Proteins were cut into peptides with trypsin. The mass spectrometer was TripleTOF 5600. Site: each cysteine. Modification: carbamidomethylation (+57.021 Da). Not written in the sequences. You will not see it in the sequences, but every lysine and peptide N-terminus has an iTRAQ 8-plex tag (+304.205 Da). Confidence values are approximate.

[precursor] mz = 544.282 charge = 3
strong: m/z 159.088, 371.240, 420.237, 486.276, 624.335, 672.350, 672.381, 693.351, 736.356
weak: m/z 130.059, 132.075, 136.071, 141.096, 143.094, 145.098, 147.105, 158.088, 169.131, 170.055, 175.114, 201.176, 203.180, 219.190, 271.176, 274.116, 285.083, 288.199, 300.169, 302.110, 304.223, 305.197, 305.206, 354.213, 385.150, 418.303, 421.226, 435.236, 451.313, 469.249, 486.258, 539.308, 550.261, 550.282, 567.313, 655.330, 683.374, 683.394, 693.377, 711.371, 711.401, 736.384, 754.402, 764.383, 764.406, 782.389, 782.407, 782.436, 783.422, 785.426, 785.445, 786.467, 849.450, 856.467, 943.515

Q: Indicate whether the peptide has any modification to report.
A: Yes. Modification entry: oxidation on M9.

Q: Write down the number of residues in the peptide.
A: Residue count: 11.

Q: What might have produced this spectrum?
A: DFGSALWDM[+15.9949]IR
Confidence in the match: 99%

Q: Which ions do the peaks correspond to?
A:
  271.176 y2-NH3
  288.199 y2
  420.237 b1
  435.236 y3
  539.308 a2
  550.261 y4
  567.313 b2
  624.335 b3
  672.350 y5-CH4SO
  683.374 a4
  693.351 b4-H2O
  711.371 b4
  736.356 y5
  764.383 b5-H2O
  782.407 b5
  849.450 y6
  943.515 y8-CH4SO